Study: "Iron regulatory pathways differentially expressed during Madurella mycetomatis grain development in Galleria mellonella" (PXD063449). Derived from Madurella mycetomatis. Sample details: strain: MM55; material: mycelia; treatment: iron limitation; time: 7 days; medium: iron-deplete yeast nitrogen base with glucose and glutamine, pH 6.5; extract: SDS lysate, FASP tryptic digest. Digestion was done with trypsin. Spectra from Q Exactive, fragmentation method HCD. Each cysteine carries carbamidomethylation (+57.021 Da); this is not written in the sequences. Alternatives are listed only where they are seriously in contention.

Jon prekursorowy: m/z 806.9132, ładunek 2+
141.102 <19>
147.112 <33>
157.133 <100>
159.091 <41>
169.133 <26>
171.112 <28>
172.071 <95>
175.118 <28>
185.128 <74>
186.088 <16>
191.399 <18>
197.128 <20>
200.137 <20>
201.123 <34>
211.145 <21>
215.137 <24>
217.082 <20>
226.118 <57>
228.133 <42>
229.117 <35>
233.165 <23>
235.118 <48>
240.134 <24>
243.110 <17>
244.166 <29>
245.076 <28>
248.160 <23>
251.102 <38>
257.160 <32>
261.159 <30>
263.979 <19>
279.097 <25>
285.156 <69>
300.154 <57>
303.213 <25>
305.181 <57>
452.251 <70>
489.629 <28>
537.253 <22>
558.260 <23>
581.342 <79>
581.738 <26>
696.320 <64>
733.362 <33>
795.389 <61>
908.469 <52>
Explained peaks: 147.112: y1, 248.160: y2, 305.181: y3, 452.251: y4, 696.320: y6, 795.389: y7, 908.469: y8, 185.128: b2, 300.154: b3, 157.133: a2
Best hit: AIDYNKLVDEFGTK (prob. 99%)
Error: -1.6 ppm; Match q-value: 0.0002; Protein match: Tryptophan--tRNA ligase, cytoplasmic (MMYC01_203168, A0A175W1R1); Protein positions: 44-57; Taxon: Madurella mycetomatis; Precursor neutral mass: 1611.812 Da; Order taken from the database: A1-I2, Y4-K6, D9-E10